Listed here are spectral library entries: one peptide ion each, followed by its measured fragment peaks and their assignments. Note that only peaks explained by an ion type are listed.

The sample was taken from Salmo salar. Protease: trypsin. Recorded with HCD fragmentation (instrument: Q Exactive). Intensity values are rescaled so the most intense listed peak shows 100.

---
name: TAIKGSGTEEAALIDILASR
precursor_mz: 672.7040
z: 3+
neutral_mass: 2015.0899
moz: [145.097,157.134,173.092,175.119,185.129,262.151,286.176,316.160,333.188,342.201,413.239,423.221,446.272,478.736,487.744,523.261,559.355,674.383,787.466,845.433,900.545,971.584,974.478,1042.619,1116.557]
RelativeIntensity: [9,4,24,19,5,18,5,6,24,22,6,7,28,6,51,25,47,100,91,32,25,29,10,7,33]
assignment: ["a2","int. AI-CO","b2","y1","int. AI","y2","b3","y3-NH3","y3","int. LID","int. ALID","b9++","y4","b10-H2O++","b10++","b11++","y5","y6","y7","b9","y8","y9","b10","y10","b12"]
Reliability: very high